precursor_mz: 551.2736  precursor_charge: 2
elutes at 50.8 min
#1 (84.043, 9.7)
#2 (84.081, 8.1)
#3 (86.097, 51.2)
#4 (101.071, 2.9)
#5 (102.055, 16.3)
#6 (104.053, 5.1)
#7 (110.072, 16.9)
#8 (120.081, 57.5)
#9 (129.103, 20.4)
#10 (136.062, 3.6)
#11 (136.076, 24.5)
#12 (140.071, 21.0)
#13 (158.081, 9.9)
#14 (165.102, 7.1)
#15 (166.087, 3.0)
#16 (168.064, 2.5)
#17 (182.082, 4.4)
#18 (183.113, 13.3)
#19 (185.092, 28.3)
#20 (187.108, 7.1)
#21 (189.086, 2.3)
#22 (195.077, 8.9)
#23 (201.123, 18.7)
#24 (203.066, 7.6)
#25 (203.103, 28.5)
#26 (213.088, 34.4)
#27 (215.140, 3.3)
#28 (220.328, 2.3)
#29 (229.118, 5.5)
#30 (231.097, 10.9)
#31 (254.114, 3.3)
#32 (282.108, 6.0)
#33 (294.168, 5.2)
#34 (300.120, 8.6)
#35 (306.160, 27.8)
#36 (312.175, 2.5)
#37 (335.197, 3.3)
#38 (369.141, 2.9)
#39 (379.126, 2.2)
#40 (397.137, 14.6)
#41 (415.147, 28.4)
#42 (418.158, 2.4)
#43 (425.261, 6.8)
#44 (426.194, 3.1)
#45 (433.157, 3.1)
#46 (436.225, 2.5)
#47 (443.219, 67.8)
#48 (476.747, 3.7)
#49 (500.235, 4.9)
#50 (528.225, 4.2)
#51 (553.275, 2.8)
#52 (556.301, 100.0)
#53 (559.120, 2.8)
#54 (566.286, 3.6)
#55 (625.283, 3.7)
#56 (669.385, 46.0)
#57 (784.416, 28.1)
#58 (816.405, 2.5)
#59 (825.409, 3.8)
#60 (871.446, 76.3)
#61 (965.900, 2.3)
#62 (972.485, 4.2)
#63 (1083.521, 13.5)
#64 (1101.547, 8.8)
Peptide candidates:
- ETSDILHRM | very high, 99%
Mods: none; Formula: C45H76N14O16S; Theoretical neutral mass: 1100.5284 Da; Mass error: +3.8 ppm; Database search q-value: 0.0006; Source protein: Serine/threonine-protein kinase TBK1 (TBK1, Q9UHD2); Protein's organism: Homo sapiens
Fragment ions: 306.160 [y2 +RM]; 443.219 [y3 +H]; 556.301 [y4 +L]; 669.385 [y5 +I]; 335.197 [y5 2+]; 784.416 [y6 +D]; 871.446 [y7 +S]; 436.225 [y7 2+]; 972.485 [y8 +T]; 231.097 [b2 +ET]; 433.157 [b4 +SD]; 476.747 [b8 2+]; 426.194 [y3-NH3]; 213.088 [b2-H2O]; 300.120 [b3-H2O]; 415.147 [b4-H2O]; 528.225 [b5-H2O]; 102.055 [a1]; 203.103 [a2]; 189.086 [int. TS]; 201.123 [int. DI-CO]; 203.066 [int. SD]; 229.118 [int. DI]; 294.168 [int. HR]; 84.043 [immonium E-H2O]; 86.097 [immonium L/I]; 104.053 [immonium M]; 110.072 [immonium H]

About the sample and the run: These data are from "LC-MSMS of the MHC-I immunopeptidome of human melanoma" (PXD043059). Taxonomy: Homo sapiens. Sample conditions: extract: MHC class I immunoprecipitated peptides. The peptides went into the measurement without being digested by a protease. MS used: orbitrap.